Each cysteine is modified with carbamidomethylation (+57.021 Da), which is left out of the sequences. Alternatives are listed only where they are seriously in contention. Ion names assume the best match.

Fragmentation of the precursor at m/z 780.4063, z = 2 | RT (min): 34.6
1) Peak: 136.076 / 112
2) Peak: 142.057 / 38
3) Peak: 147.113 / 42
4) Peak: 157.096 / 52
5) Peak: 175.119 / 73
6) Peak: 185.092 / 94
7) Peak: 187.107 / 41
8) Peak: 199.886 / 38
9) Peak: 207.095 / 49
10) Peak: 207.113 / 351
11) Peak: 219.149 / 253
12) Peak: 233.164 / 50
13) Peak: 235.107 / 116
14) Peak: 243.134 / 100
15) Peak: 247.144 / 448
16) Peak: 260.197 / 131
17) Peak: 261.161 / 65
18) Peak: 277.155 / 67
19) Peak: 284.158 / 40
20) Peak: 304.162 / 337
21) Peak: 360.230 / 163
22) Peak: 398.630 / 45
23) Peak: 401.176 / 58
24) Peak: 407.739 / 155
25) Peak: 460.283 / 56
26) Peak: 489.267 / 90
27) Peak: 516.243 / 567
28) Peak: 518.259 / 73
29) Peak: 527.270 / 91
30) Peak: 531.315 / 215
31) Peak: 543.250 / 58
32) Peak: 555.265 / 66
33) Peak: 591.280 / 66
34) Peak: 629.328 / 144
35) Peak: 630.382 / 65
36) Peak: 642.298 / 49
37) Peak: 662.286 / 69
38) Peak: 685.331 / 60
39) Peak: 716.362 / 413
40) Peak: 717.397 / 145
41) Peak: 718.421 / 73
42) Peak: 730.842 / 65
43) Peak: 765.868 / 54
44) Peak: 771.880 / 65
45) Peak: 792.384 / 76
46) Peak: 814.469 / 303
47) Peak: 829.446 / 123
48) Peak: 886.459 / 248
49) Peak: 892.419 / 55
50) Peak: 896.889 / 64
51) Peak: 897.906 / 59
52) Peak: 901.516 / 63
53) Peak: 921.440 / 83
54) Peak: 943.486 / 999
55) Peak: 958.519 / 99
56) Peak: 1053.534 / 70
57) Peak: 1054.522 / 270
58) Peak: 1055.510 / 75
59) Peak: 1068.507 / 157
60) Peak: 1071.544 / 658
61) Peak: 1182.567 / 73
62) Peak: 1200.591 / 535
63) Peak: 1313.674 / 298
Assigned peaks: y1 (175.119) | a2 (219.149) | int FL-CO (233.164) | int LE (243.134) | b2 (247.144) | int FL (261.161) | y2 (304.162) | b3 (360.230) | y3-H2O (401.176) | b4 (489.267) | y4 (516.243) | int FLEQ (518.259) | y10-H2O 2+ (527.270) | y5 (629.328) | y6 (716.362) | y7 (829.446) | y8 (886.459) | y9 (943.486) | y10-H2O (1053.534) | y10-NH3 (1054.522) | y10 (1071.544) | y11-H2O (1182.567) | y11 (1200.591) | y12 (1313.674)
Best match: VFLEQGGLSLPDER
Assignment confidence: confident
Modifications: none
Elemental formula: C69H110N18O23
Theoretical neutral mass: 1558.7991 Da
Precursor neutral mass: 1558.798 Da
Specificity: one end was not made by the enzyme

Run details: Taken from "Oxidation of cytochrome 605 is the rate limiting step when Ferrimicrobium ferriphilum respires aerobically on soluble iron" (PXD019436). Sample organism: Ferrimicrobium acidiphilum DSM 19497. Recorded for this sample: strain: DSM 19497; material: cells. The proteins were cleaved with trypsin. Instrument: Orbitrap Fusion; fragmentation: HCD.